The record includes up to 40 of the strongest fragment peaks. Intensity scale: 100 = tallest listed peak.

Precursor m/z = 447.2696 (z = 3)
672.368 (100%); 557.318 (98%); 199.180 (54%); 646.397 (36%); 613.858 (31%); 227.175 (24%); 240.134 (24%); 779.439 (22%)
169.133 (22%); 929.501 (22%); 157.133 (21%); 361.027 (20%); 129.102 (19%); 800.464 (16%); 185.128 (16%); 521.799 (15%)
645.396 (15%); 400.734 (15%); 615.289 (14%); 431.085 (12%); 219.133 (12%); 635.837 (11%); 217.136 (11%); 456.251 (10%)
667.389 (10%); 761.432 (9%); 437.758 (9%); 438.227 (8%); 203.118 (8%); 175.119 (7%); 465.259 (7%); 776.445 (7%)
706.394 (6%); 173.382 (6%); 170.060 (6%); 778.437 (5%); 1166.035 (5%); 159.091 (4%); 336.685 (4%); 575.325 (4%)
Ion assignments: y6 (672.368) | y10++ (557.318) | a2 (199.180) | y11++ (613.858) | b2 (227.175) | y8 (929.501) | int(LA-CO) (157.133) | y7 (800.464) | int(LA) (185.128) | y9++ (521.799) | y7++ (400.734) | y8-H2O++ (456.251) | y1 (175.119) | y8++ (465.259) | y6++ (336.685)
Candidate peptides: {"ILAIEKPELASR": 0.99}
Precursor error: -0.1 ppm
Share of listed intensity explained: 59%
Cleavages seen: 7 of 11
Source protein: N5-carboxyaminoimidazole ribonucleotide mutase (purE, A0A0D8FWX7)
Taxon: Ferrimicrobium acidiphilum

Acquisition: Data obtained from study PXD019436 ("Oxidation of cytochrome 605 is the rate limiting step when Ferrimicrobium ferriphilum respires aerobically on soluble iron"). Origin (species): Ferrimicrobium acidiphilum DSM 19497. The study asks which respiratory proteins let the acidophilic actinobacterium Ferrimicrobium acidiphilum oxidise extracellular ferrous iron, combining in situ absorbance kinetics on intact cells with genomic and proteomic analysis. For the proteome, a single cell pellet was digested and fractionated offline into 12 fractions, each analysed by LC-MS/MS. Experimental condition: strain: DSM 19497; material: cells. Digestion of the proteins employed trypsin. The mass spectrometer used was Orbitrap Fusion, with HCD as the fragmentation method.